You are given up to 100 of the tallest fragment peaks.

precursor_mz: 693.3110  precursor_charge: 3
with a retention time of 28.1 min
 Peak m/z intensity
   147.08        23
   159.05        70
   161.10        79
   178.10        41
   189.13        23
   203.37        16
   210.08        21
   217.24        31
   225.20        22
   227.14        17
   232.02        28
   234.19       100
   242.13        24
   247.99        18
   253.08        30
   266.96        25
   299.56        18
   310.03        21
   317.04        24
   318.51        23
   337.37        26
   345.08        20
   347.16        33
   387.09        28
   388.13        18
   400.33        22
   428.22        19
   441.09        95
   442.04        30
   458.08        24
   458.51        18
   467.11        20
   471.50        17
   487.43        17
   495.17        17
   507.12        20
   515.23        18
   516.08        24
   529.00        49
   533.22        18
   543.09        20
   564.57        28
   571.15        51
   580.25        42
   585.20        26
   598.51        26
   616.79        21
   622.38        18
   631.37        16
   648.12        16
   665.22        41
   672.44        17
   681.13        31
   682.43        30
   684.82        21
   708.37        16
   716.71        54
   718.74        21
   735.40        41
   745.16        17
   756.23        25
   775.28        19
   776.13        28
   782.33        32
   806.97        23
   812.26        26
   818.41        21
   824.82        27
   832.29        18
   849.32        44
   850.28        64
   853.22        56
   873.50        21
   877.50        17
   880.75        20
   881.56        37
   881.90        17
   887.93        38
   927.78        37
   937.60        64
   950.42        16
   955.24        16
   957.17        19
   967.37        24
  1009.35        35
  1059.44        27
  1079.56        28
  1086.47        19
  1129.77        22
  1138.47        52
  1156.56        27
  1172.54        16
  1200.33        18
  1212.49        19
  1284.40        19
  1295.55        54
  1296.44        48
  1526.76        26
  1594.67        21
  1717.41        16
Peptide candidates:
1. TSQLTDHSEETNSDE(cam)LSK	fairly confident
2. TSQLTDHSEETNSD(cam)ELSK	doubtful
Chemical formula: C82H132N24O39
Calculated monoisotopic mass: 2076.9084 Da
Mass error: +1.4 ppm
Share of listed intensity explained: 25%
Cleavages seen: 13 of 17
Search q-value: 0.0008
Order not shown by the fragments: T1-S2, T5-D6, S8-E9, S13-D14
Annotation (first sequence): y1+ at 147.08, a2+ at 161.10, b2+ at 189.13, y2+ at 234.19, b3+ at 317.04, y3+ at 347.16, y4-H2O+ at 515.23, y4+ at 533.22, y5+ or y11++ at 648.12, b12++ at 672.44, y12++ at 716.71, y6+ at 735.40, y14++ at 824.82, y7-NH3+ at 832.29, y7+ at 849.32, y15++ at 881.56, y8+ at 950.42, y9+ at 1079.56, y11+ at 1295.55, y11+ isotope at 1296.44

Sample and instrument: Cleavage enzyme: trypsin. Precursors were fragmented using HCD. The fragment scans are low resolution (about ±0.5 m/z).